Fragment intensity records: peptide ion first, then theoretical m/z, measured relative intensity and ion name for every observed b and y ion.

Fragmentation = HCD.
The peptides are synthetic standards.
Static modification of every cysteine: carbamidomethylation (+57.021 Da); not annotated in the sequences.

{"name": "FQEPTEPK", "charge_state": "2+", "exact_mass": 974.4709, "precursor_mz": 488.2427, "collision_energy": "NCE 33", "masses": [700.351,571.309,474.256,405.177,373.208,286.158,276.134,244.166,147.113], "heights": [380,719,80,90,60,90,480,999,230], "ann": ["y_6","y_5","y_4","b_3","y_3","y_5(2+)","b_2","y_2","y_1"]}

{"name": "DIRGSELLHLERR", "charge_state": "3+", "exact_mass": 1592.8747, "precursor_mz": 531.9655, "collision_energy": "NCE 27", "masses": [1263.669,884.484,771.400,710.406,658.315,632.338,605.339,573.347,567.817,511.275,468.791,355.706,331.220,229.118,175.119,166.114], "heights": [111,222,222,666,222,777,444,222,222,444,555,333,444,222,777,999], "ann": ["b_11","b_8","b_7","y_5","b_6","b_11(2+)","y_10(2+)","y_4","b_10(2+)","b_9(2+)","y_7(2+)","y_5(2+)","y_2","b_2","y_1","y_2(2+)"]}

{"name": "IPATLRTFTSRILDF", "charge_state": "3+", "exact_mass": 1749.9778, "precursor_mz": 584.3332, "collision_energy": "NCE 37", "masses": [1099.578,998.531,851.462,819.454,770.928,750.414,735.409,684.885,679.401,663.382,628.343,622.859,281.113,211.144,166.086], "heights": [40,20,40,779,999,30,519,70,50,10,20,30,50,30,90], "ann": ["y_9","y_8","y_7","y_14(2+)","y_13(2+)","y_6","y_12(2+)","y_11(2+)","b_12(2+)","y_5","y_10(2+)","b_11(2+)","y_2","b_2","y_1"]}

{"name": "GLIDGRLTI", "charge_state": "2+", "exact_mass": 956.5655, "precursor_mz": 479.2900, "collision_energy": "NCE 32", "masses": [826.478,787.467,725.430,674.383,612.346,559.356,394.237,284.197,233.150,171.113,132.102], "heights": [30,450,20,999,30,410,30,20,30,120,40], "ann": ["b_8","y_7","b_7","y_6","b_6","y_5","y_7(2+)","b_3","y_2","b_2","y_1"]}

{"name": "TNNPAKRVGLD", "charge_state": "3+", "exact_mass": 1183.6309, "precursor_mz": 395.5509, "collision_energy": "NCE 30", "masses": [855.505,758.452,687.415,559.320,542.299,485.277,428.256,379.730,247.129,216.098,134.045], "heights": [330,210,240,190,410,280,999,80,50,250,400], "ann": ["y_8","y_7","y_6","y_5","y_10(2+)","y_9(2+)","y_8(2+)","y_7(2+)","y_2","b_2","y_1"]}

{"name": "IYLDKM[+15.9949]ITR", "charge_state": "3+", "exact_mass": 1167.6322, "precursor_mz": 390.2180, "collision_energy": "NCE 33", "masses": [893.480,892.492,780.396,779.408,664.381,536.286,528.281,447.244,446.750,390.702,390.208,389.251,332.694,277.155,276.167,175.119], "heights": [43,130,348,999,478,890,434,391,825,304,803,912,739,434,456,521], "ann": ["b_7","y_7","b_6","y_6","y_5","y_4","y_8(2+)","b_7(2+)","y_7(2+)","b_6(2+)","y_6(2+)","y_3","y_5(2+)","b_2","y_2","y_1"]}

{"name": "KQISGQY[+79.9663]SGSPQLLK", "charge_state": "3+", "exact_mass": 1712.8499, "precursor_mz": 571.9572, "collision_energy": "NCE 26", "masses": [1116.472,1072.507,1029.440,972.419,885.387,829.478,742.446,729.355,727.837,685.424,672.813,671.295,642.357,629.297,600.787,598.392,558.740,536.757,514.298,486.713,457.277,443.197,415.243,373.281,370.245,343.216,321.682,299.700,260.197,257.161,147.113], "heights": [140,320,110,60,340,699,959,50,40,330,200,80,749,40,80,999,120,90,160,100,120,480,30,120,390,120,40,330,160,40,280], "ann": ["b_10","y_9","b_9","b_8","b_7","y_8","y_7","y_13(2+)","b_13(2+)","y_6","y_12(2+)","b_12(2+)","b_6","y_11(2+)","y_10(2+)","y_5","b_10(2+)","y_9(2+)","b_5","b_8(2+)","b_4","b_7(2+)","y_8(2+)","y_3","b_3","y_6(2+)","b_6(2+)","y_5(2+)","y_2","b_2","y_1"]}

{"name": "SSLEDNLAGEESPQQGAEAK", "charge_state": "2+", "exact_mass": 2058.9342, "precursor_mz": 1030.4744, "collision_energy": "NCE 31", "masses": [1772.793,1643.751,1528.724,1414.681,1301.597,1230.560,1173.538,1044.496,1016.453,915.453,887.411,830.389,828.421,759.352,731.368,646.268,603.310,532.225,475.251,418.230,417.198,347.193,288.155,218.150,175.071,147.113], "heights": [10,70,80,150,829,999,160,320,20,450,10,50,769,200,90,110,160,80,360,70,80,70,50,130,30,50], "ann": ["y_17","y_16","y_15","y_14","y_13","y_12","y_11","y_10","b_10","y_9","b_9","b_8","y_8","b_7","y_7","b_6","y_6","b_5","y_5","y_4","b_4","y_3","b_3","y_2","b_2","y_1"]}

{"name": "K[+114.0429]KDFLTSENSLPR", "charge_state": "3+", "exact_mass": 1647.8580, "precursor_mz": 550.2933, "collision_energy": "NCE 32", "masses": [1063.542,934.499,903.453,847.467,802.405,746.420,715.373,633.336,632.812,589.296,586.331,532.275,486.267,472.288,467.753,452.230,424.237,385.256,373.713,371.240,317.171,293.669,272.172,175.119], "heights": [40,70,370,150,699,360,430,300,30,10,999,50,40,480,30,20,80,180,40,70,10,20,430,80], "ann": ["b_8","b_7","y_8","b_6","y_7","b_5","y_6","b_4","b_10(2+)","b_9(2+)","y_5","b_8(2+)","b_3","y_4","b_7(2+)","y_8(2+)","b_6(2+)","y_3","b_5(2+)","b_2","b_4(2+)","y_5(2+)","y_2","y_1"]}

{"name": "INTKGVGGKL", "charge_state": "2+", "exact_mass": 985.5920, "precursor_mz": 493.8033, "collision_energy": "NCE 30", "masses": [873.515,855.505,759.472,727.410,658.425,613.367,530.330,473.308,437.261,428.256,380.240,374.240,329.182,260.197,228.134,132.102], "heights": [250,120,539,80,290,70,460,80,999,360,150,210,120,100,350,100], "ann": ["y_9","b_9","y_8","b_8","y_7","b_6","y_6","y_5","y_9(2+)","b_9(2+)","y_8(2+)","y_4","b_3","y_2","b_2","y_1"]}

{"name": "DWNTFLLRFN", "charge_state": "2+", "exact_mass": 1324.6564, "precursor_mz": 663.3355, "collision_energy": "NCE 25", "masses": [1193.610,1046.542,1024.557,910.515,890.441,809.467,777.357,664.273,662.398,605.822,597.309,549.314,523.775,517.204,512.782,436.230,416.156,302.114,280.129,133.061], "heights": [100,280,679,519,80,879,150,130,999,30,80,749,100,460,60,809,280,979,400,190], "ann": ["b_9","b_8","y_8","y_7","b_7","y_6","b_6","b_5","y_5","y_9(2+)","b_9(2+)","y_4","b_8(2+)","b_4","y_8(2+)","y_3","b_3","b_2","y_2","y_1"]}

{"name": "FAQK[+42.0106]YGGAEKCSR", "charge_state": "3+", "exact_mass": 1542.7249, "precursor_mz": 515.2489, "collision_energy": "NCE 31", "masses": [1197.568,1027.463,865.420,864.399,807.378,750.356,698.836,679.319,663.317,599.288,550.277,517.277,514.235,433.214,432.703,422.182,404.193,375.682,347.171,275.642,262.151,219.113,175.119], "heights": [60,460,100,490,130,60,779,120,529,999,170,50,889,110,450,170,80,20,60,10,40,270,20], "ann": ["y_10","y_9","b_8","y_8","y_7","y_6","y_12(2+)","y_5","y_11(2+)","y_10(2+)","y_4","b_4","y_9(2+)","b_8(2+)","y_8(2+)","y_3","y_7(2+)","y_6(2+)","b_3","y_4(2+)","y_2","b_2","y_1"]}

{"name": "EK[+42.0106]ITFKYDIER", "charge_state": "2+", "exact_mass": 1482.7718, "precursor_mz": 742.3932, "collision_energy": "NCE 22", "masses": [1184.631,1071.547,1067.541,970.499,823.431,695.336,677.872,661.356,592.819,536.277,417.246,413.239,395.229,300.155,175.119], "heights": [739,999,420,300,310,430,330,150,320,80,430,380,150,549,160], "ann": ["y_9","y_8","b_8","y_7","y_6","y_5","y_10(2+)","b_5","y_9(2+)","y_8(2+)","y_3","b_3","b_6(2+)","b_2","y_1"]}